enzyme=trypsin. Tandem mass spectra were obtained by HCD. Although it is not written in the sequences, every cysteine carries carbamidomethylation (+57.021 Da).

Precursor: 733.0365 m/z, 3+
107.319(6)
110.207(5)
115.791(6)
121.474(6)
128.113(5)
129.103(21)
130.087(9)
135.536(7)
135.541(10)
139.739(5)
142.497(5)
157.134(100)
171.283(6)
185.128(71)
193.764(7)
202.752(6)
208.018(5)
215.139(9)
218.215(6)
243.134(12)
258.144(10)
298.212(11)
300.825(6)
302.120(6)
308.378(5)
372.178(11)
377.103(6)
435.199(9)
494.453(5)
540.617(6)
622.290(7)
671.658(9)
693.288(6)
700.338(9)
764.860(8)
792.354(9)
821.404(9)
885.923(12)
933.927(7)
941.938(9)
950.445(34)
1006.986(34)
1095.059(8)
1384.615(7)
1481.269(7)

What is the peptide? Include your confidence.
ALLEEIERHGEKVEECQK
Reliability: 99%

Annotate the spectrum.
157.134: a2; 185.128: b2; 1006.986: y16 2+; 950.445: y15 2+; 129.103: y1-H2O; 885.923: y14 2+; 243.134: int(LE); 298.212: b3; 372.178: int(LEE); 258.144: y2-NH3; 671.658: y16 3+; 821.404: y13 2+; 130.087: y1-NH3; 700.338: y11 2+; 435.199: y3; 941.938: y15-NH3 2+; 215.139: int(LE-CO); 792.354: y6; 764.860: y12 2+; 622.290: y10 2+; 693.288: y5